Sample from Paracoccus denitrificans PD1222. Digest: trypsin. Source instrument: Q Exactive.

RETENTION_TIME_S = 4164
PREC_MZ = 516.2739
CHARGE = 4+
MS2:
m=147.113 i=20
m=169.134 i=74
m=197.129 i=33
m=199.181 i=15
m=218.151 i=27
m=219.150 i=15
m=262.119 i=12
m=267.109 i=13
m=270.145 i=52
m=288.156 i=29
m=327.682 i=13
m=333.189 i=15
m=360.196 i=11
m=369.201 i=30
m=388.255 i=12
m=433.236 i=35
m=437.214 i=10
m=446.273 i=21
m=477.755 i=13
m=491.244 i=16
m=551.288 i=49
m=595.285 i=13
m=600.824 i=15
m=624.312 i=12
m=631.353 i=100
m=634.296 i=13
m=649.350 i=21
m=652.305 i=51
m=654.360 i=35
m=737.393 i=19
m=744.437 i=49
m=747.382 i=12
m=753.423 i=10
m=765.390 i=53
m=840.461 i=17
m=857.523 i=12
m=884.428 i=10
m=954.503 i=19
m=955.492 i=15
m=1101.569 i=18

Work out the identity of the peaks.
147.113 y1 +K | 218.151 y2 +A | 388.255 y4 +AV | 654.360 y6 +HE | 327.682 y6^2 | 753.423 y7 +V | 840.461 y8 +S | 954.503 y9 +N | 477.755 y9^2 | 1101.569 y10 +F | 551.288 y10^2 | 600.824 y11^2 +V | 649.350 y12^2 +P | 433.236 y12^3 | 595.285 b6 | 652.305 b7 +G | 765.390 b8 +L | 634.296 b7-H2O | 747.382 b8-H2O | 624.312 a7 | 737.393 a8 | 169.134 int(PV-CO) | 197.129 int(PV) | 262.119 int(FN) | 267.109 int(EH) | 437.214 int(EHLG)

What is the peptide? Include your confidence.
1. GGTEHLGLPVFNSVHEAVAK, 99%

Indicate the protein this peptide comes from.
Succinate--CoA ligase [ADP-forming] subunit alpha (sucD, A1AZH6), residues 44 to 63.

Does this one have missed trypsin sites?
No missed cleavages.